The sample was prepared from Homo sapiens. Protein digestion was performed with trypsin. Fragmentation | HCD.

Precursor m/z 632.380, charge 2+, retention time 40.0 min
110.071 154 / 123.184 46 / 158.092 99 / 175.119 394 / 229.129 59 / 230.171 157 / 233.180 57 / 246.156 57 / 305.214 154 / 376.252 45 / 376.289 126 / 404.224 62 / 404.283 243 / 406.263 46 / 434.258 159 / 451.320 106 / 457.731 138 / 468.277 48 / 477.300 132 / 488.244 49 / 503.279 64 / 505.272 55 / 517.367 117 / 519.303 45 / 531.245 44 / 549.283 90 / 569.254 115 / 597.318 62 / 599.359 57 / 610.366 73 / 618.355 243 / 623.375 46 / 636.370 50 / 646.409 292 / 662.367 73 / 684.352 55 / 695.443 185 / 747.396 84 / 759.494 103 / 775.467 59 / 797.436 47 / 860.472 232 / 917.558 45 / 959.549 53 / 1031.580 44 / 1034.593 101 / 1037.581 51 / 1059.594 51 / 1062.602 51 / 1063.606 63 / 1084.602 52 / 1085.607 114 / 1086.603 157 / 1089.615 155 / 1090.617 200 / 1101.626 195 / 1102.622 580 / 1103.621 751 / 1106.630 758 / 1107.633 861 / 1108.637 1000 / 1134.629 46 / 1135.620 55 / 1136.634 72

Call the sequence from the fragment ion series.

Precursor neutral mass is 1262.745 Da (m/z 632.380, charge state 2+).

The y-ion series, read from the C-terminus, with a start of 19.018 (water plus a proton):
y1 175.119: +156.101 = R
y2 246.156: +71.037 = A
y4 404.224: +158.068 = a mass that would fit A + S, or G + T
y5 505.272: +101.048 = T
y6 618.355: +113.083 = L/I
y7 747.396: +129.041 = E
y8 860.472: +113.076 = L/I
From the last y ion to the whole peptide (MH+): 403.28 = V with the terminal +304.21

Beginning at a proton (1.007), read the b ions from the N-terminus:
b1 404.283: +403.276 = V with the terminal +304.21
b2 517.367: +113.084 = L/I
b3 646.409: +129.042 = E
b4 759.494: +113.085 = L/I
b6 917.558: +158.064 = a mass that would fit A + S, or G + T
(MH+ - H2O) less the final b ion: 328.18 = a stretch of undetermined residues

Between the cleavages of b 917.558 and y 404.224, by the precursor mass: 57.02 = G
Between the cleavages of b 917.558 and y 246.156, by the precursor mass: 101.05 = T

Peptide matched to the spectrum: (+304.21)-VIELTGTAR, computed mass 1262.752 Da. The ladders do not distinguish L from I.

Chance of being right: 0.90
Peak annotations:
175.119	y1
246.156	y2
404.224	y4
505.272	y5
618.355	y6
747.396	y7
860.472	y8
404.283	b1
517.367	b2
646.409	b3
759.494	b4
917.558	b6
158.092	y1-NH3
229.129	y2-NH3
488.244	y5-NH3
376.289	a1
623.375	precursor-H2O++
305.214	whole tag